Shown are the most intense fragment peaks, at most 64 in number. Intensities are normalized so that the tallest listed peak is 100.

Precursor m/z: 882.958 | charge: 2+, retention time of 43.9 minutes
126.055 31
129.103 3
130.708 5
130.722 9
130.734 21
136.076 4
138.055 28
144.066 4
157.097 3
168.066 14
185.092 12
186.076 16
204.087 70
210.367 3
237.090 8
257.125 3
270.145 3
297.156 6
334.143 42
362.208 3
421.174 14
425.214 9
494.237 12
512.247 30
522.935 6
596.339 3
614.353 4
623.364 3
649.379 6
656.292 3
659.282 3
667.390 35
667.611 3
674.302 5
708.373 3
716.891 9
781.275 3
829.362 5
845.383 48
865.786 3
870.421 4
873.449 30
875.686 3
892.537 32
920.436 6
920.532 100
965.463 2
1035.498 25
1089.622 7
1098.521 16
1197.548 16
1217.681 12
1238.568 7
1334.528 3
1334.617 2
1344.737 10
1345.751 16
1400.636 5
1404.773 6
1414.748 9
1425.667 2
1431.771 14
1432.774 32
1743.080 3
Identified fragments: 237.090: y2, 270.145: internal ATP, 297.156: internal PAQ, 334.143: y3, 421.174: y4, 425.214: internal PAQQ, 512.247: internal PAQQS, 649.379: b6-H2O, 659.282: y6-H2O, 667.390: b6, 845.383: y8, 892.537: a9, 920.532: b9, 1098.521: y11, 1344.737: b13, 1345.751: b13 isotope, 1414.748: b14-NH3, 1431.771: b14
Suggested sequence: LPRQATPGVPAQQSPSM 0.90
Modified residues: none
Elemental formula: C75H125N23O24S
Calculated mass: 1763.8989 Da
Matched intensity: 47%
Cleavages seen: 5 of 16
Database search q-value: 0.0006
Protein: Lysine-specific histone demethylase 1A (KDM1A, O60341)
Species: Homo sapiens
Precursor neutral mass: 1763.901 Da

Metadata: The biological source of the sample is Homo sapiens. The sample: strain: Fibro-iPSC; material: cells; treatment: untreated; extract: MHC class I immunoprecipitation (W6/32). The peptides were analyzed without enzymatic digestion. Spectra were acquired on Q Exactive HF.